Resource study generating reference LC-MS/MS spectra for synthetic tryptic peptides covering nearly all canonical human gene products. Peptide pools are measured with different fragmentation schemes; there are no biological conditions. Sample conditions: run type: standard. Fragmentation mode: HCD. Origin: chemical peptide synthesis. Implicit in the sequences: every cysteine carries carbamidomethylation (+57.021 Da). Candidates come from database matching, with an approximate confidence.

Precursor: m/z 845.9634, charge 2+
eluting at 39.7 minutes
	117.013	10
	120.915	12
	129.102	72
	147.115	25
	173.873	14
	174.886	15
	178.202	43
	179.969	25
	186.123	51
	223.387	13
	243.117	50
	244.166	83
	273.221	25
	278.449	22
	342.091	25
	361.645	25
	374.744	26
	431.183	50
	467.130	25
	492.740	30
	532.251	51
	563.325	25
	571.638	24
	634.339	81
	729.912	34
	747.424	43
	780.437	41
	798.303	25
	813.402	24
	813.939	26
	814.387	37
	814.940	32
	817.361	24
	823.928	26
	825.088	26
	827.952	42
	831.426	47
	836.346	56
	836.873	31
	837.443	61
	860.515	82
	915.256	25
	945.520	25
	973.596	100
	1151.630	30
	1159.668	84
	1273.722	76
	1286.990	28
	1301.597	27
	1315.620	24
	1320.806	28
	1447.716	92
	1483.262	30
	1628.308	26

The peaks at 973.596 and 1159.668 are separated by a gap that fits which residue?
The two peaks differ by 186.072; this matches tryptophan (W), residue mass 186.079.

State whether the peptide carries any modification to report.
No modifications to list.

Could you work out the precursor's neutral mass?
1689.912 Da; that is (m/z − 1.00728) times 2.

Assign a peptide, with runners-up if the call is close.
MTGKNWILISTTTPK
Conf.: 99%

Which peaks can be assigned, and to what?
147.115,y1 +K
244.166,y2 +P
634.339,y6
747.424,y7 +I
860.515,y8 +L
973.596,y9 +I
1159.668,y10 +W
1273.722,y11 +N
729.912,y13^2+ +GK
780.437,y14^2+ +T
532.251,b5
831.426,b7 +WI
129.102,y1-18
813.402,b7-18
814.387,b7-17
837.443,parent-17^2+
186.123,internal GK